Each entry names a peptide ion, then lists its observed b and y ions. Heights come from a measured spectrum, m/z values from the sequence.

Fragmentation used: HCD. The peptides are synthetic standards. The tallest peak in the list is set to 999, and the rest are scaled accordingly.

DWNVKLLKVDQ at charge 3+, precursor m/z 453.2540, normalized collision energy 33
[
147.076 (999) "y1"
245.137 (45) "y4++"
262.103 (91) "y2"
302.114 (772) "b2"
416.156 (522) "b3"
422.269 (272) "y7++"
471.803 (136) "y8++"
489.267 (409) "y4"
515.225 (182) "b4"
528.824 (704) "y9++"
548.829 (91) "b9++"
602.351 (431) "y5"
606.343 (182) "b10++"
621.864 (114) "y10++"
643.320 (45) "b5"
715.435 (340) "y6"
756.404 (114) "b6"
843.530 (227) "y7"
869.488 (91) "b7"
]

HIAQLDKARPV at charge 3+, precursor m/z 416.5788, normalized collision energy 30
[
118.086 (140) "y1"
215.139 (270) "y2"
225.627 (80) "b4++"
251.150 (519) "b2"
285.690 (200) "y5++"
322.187 (190) "b3"
343.203 (190) "y6++"
371.240 (140) "y3"
399.745 (100) "y7++"
442.277 (999) "y4"
450.246 (819) "b4"
463.775 (120) "y8++"
499.293 (549) "y9++"
555.835 (390) "y10++"
563.330 (140) "b5"
570.372 (609) "y5"
678.357 (70) "b6"
685.399 (619) "y6"
798.483 (210) "y7"
]

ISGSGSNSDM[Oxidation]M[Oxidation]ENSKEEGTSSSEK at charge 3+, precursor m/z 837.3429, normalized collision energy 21
[
201.123 (333) "b2"
1011.399 (333) "y18++"
1083.426 (666) "y20++"
1155.453 (999) "y22++"
1198.969 (666) "y23++"
]

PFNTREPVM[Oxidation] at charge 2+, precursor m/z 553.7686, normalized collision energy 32
[
166.053 (639) "y1"
245.128 (310) "b2"
265.122 (50) "y2"
359.171 (100) "b3"
362.174 (140) "y3"
373.185 (90) "b6++"
421.711 (220) "b7++"
460.219 (10) "b4"
471.246 (80) "b8++"
491.217 (20) "y4"
505.242 (20) "y8++"
616.320 (80) "b5"
647.318 (80) "y5"
745.363 (220) "b6"
748.366 (240) "y6"
842.416 (40) "b7"
862.409 (999) "y7"
941.484 (270) "b8"
1009.477 (719) "y8"
]

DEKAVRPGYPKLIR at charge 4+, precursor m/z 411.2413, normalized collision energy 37
[
175.119 (629) "y1"
201.147 (40) "y3++"
245.077 (80) "b2"
288.203 (500) "y2"
313.721 (170) "y5++"
350.193 (30) "b6++"
373.172 (10) "b3"
395.253 (10) "y6++"
400.252 (20) "y10+++"
401.287 (999) "y3"
423.931 (90) "y11+++"
427.230 (70) "b8++"
444.209 (40) "b4"
466.630 (40) "y12+++"
472.290 (50) "y8++"
508.762 (60) "b9++"
529.382 (370) "y4"
550.340 (40) "y9++"
599.875 (100) "y10++"
626.435 (240) "y5"
635.393 (420) "y11++"
846.520 (30) "y7"
853.453 (50) "b8"
943.572 (80) "y8"
1016.516 (30) "b9"
]

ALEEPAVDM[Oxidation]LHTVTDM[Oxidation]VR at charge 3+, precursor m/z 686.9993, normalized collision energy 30
[
175.119 (40) "y1"
185.128 (360) "b2"
314.171 (160) "b3"
421.223 (40) "y3"
443.214 (70) "b4"
487.740 (10) "y8++"
540.266 (30) "b5"
617.800 (40) "y10++"
637.297 (70) "y5"
675.313 (170) "y11++"
724.847 (130) "y12++"
736.366 (70) "y6"
760.366 (90) "y13++"
808.892 (999) "y14++"
837.413 (100) "y7"
873.413 (90) "y15++"
937.935 (150) "y16++"
974.472 (90) "y8"
994.477 (20) "y17++"
1087.556 (40) "y9"
]

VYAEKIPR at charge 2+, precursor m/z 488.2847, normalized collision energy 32
[
175.119 (320) "y1"
257.179 (50) "y4++"
263.139 (230) "b2"
272.172 (180) "y2"
321.700 (40) "y5++"
334.176 (50) "b3"
357.219 (250) "y6++"
385.256 (150) "y3"
438.751 (440) "y7++"
463.219 (20) "b4"
513.351 (300) "y4"
642.393 (350) "y5"
713.430 (999) "y6"
876.494 (260) "y7"
]

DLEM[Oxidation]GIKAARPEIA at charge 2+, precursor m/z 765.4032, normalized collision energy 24
[
586.826 (500) "y11++"
707.890 (500) "y13++"
727.410 (500) "y7"
855.505 (999) "y8"
]

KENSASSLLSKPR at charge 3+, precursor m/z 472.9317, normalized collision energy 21
[
175.119 (27) "y1"
244.153 (135) "y4++"
272.172 (135) "y2"
300.695 (243) "y5++"
357.237 (54) "y6++"
400.267 (135) "y3"
400.753 (54) "y7++"
409.206 (81) "b8++"
444.269 (54) "y8++"
465.748 (108) "b9++"
487.299 (891) "y4"
509.264 (27) "b10++"
523.304 (54) "y10++"
530.257 (54) "b5"
573.312 (27) "b11++"
580.325 (405) "y11++"
600.383 (432) "y5"
644.846 (999) "y12++"
704.321 (270) "b7"
713.467 (54) "y6"
817.405 (432) "b8"
887.531 (27) "y8"
930.489 (81) "b9"
]

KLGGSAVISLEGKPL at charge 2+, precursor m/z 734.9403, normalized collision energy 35
[
229.155 (999) "y2"
242.186 (30) "b2"
299.208 (20) "b3"
357.250 (30) "y3"
407.245 (10) "b9++"
414.271 (30) "y4"
443.261 (40) "b5"
514.298 (70) "b6"
543.314 (10) "y5"
613.367 (160) "b7"
669.393 (30) "b14++"
726.451 (150) "b8"
743.430 (20) "y7"
813.483 (80) "b9"
856.514 (10) "y8"
926.567 (70) "b10"
1055.609 (100) "b11"
1112.631 (50) "b12"
1113.651 (30) "y11"
1227.694 (20) "y13"
1240.726 (70) "b13"
]

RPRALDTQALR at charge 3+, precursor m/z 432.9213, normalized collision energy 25
[
175.119 (240) "y1"
205.635 (50) "b3++"
241.153 (20) "b4++"
254.161 (20) "b2"
288.203 (30) "y2"
297.695 (20) "b5++"
355.209 (999) "b6++"
359.240 (100) "y3"
405.733 (30) "b7++"
469.762 (90) "b8++"
487.299 (80) "y4"
505.281 (280) "b9++"
522.301 (30) "y9++"
561.823 (340) "b10++"
570.828 (320) "y10++"
588.346 (599) "y5"
703.373 (40) "y6"
816.457 (20) "y7"
887.495 (20) "y8"
]

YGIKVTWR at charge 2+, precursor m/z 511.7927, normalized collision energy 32
[
175.119 (190) "y1"
221.092 (220) "b2"
281.161 (10) "y4++"
334.176 (50) "b3"
345.208 (410) "y5++"
361.198 (70) "y2"
401.750 (130) "y6++"
430.261 (410) "y7++"
462.246 (480) "y3"
561.314 (999) "y4"
662.387 (30) "b6"
689.409 (889) "y5"
802.493 (120) "y6"
859.515 (150) "y7"
]

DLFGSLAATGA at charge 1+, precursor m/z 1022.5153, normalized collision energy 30
[
229.118 (635) "b2"
248.124 (176) "y3"
376.187 (517) "b3"
390.198 (165) "y5"
433.208 (611) "b4"
520.240 (999) "b5"
633.324 (517) "b6"
704.361 (835) "b7"
775.398 (247) "b8"
]

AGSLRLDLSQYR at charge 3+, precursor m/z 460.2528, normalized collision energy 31
[
129.066 (80) "b2"
175.119 (40) "y1"
216.098 (30) "b3"
277.140 (10) "y4++"
338.182 (60) "y2"
466.241 (100) "y3"
485.283 (10) "b5"
525.788 (70) "y8++"
553.273 (190) "y4"
582.330 (110) "y9++"
625.846 (549) "y10++"
654.357 (999) "y11++"
666.357 (90) "y5"
713.394 (110) "b7"
781.384 (30) "y6"
826.478 (30) "b8"
894.468 (30) "y7"
]